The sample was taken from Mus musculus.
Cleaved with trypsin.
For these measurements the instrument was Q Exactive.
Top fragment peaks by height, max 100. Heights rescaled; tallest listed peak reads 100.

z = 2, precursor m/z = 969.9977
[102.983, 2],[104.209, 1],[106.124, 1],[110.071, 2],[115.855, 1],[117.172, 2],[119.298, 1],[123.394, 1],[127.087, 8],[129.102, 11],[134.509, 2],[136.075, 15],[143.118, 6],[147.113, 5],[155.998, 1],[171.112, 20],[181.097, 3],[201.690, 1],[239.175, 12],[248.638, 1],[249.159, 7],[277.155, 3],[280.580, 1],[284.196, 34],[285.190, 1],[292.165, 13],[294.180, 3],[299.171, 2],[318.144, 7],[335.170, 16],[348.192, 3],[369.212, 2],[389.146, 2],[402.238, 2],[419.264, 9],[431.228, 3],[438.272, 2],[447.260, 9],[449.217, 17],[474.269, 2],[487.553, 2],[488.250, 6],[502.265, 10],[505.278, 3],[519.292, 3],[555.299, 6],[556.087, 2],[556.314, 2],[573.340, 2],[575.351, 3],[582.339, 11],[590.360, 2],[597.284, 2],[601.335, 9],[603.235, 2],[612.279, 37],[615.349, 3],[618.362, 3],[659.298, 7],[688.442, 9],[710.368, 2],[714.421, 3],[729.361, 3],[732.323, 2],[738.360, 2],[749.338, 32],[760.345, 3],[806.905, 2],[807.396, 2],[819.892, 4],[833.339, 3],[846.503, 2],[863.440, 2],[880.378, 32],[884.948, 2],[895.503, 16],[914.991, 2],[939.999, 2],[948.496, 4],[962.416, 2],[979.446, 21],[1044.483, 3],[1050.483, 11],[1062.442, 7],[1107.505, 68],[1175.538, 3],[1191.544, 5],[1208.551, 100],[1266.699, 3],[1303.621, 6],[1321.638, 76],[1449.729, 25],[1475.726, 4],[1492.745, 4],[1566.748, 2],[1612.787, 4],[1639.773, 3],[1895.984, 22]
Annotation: {"147.11": "y1", "449.22": "y4", "612.28": "y5", "749.34": "y6", "880.38": "y7", "979.45": "y8", "1050.48": "y9", "1107.51": "y10", "1208.55": "y11", "1321.64": "y12", "1492.75": "y13", "884.95": "y15++", "171.11": "b2", "284.20": "b3", "447.26": "b4", "618.36": "b5", "129.10": "y1-H2O", "962.42": "y8-NH3", "1303.62": "y12-H2O", "738.36": "y13-NH3++", "819.89": "y14-NH3++", "601.34": "b5-NH3", "714.42": "b6-NH3", "143.12": "a2", "419.26": "a4", "590.36": "a5", "249.16": "int(IY-CO)", "277.16": "int(IY)", "285.19": "int(K[Carbamyl]L)", "335.17": "int(YK[Carbamyl])", "348.19": "int(AIY)", "519.29": "int(AIYK[Carbamyl])", "110.07": "imm(H)", "136.08": "imm(Y)"}
Best match: VAIYK[Carbamyl]LTGAVMHYGNMK
Probability: 90%
Modifications: carbamylation on K5; Elemental formula: C87H139N23O23S2; Calculated monoisotopic mass: 1937.9856 Da; Precursor error: -2.4 ppm; Explained intensity: 68%; Bonds covered: 13 of 16; From protein: Myosin-4 (Myh4, Q5SX39); Species: Mus musculus; Observed mass: 1937.981 Da; Order taken from the database: V1-A2, G14-M16